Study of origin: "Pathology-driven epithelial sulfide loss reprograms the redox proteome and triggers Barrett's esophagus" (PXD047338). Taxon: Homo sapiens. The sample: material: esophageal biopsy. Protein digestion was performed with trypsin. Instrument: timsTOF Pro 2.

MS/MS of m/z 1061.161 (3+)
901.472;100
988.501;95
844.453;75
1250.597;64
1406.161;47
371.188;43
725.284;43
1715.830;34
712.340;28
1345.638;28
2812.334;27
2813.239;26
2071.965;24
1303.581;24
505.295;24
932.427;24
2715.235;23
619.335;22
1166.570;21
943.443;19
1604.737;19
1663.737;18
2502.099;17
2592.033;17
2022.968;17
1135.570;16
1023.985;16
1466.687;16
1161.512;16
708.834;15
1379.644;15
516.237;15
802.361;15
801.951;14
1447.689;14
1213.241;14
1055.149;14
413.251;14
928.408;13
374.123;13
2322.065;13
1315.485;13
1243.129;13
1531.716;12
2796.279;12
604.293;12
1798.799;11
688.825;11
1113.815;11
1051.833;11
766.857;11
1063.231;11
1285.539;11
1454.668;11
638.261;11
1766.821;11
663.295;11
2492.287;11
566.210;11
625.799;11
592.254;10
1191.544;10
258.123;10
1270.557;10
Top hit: EQLPPM(+15.99)SEDFLLDALSEDFSGPQNASSLK (0.99)
Monoisotopic mass: 3180.4809 Da; Share of listed intensity explained: 48%; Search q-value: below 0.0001; Observed mass: 3180.461 Da; Order not shown by the fragments: E1-L3, P4-M6, S7-E8, D9-L11, L12-D13, A14-L15, P22-Q23, A25-K29
Ions assigned: 505.295: y5, 619.335: y6, 844.453: y8, 901.472: y9, 988.501: y10, 1135.570: y11, 1250.597: y12, 625.799: y12^2, 1379.644: y13, 1466.687: y14, 1406.161: y26^2, 371.188: b3, 712.340: b6, 928.408: b8, 1303.581: b11, 1531.716: b13, 1715.830: b15, 1055.149: p-H2O^3